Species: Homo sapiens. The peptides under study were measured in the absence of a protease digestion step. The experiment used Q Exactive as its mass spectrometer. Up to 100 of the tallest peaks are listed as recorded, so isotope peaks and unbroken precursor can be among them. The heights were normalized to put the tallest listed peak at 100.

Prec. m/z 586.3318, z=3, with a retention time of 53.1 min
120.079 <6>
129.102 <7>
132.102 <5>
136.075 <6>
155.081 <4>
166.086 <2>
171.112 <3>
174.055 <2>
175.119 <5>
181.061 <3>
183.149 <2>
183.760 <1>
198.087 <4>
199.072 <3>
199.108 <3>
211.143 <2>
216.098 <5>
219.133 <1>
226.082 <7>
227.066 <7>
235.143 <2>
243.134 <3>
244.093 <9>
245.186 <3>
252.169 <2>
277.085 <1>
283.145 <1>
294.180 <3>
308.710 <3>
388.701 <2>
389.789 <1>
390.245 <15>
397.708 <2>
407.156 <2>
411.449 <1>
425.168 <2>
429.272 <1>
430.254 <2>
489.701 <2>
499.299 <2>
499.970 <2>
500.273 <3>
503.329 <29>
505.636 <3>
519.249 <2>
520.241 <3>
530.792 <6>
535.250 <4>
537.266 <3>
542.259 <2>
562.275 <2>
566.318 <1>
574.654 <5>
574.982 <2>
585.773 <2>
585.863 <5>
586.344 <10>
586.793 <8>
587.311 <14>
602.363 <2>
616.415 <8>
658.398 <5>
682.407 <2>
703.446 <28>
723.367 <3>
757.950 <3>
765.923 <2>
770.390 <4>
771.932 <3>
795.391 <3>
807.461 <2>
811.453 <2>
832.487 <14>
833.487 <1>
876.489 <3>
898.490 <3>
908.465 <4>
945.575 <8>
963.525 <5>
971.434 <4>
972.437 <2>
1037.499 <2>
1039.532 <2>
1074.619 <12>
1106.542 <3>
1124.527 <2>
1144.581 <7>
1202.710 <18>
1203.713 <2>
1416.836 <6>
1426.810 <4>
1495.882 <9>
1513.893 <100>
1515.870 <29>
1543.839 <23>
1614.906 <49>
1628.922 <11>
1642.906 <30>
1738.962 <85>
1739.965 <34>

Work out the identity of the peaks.
y1 175.119, y3 390.245, y4 503.329, y4^2 252.169, y5 616.415, y5^2 308.710, y6 703.446, y7 832.487, y8 945.575, y9 1074.619, y10 1202.710, y11^2 658.398, y12 1416.836, y13 1513.893, y14 1628.922, b2 244.093, y13-H2O 1495.882, b2-H2O 226.082, b2-NH3 227.066, b4-NH3 425.168, b5-H2O 537.266, b7-NH3 795.391, b7-H2O^2 397.708, b8-NH3 908.465, a2 216.098, PT-CO internal 171.112, PT internal 199.108, EL internal 243.134, KELE internal 500.273, y7 isotope 833.487, y10 isotope 1203.713

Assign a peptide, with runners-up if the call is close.
QDPTIKELESIISKR
Match confidence: confident, 99%

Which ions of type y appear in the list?
y1, y3, y4, y5, y6, y7, y8, y9, y10, y11, y12, y13 and y14.

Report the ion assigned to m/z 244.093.
The peak at m/z 244.093 is assigned to b2, which represents the first 2 residues (QD), charge 1+.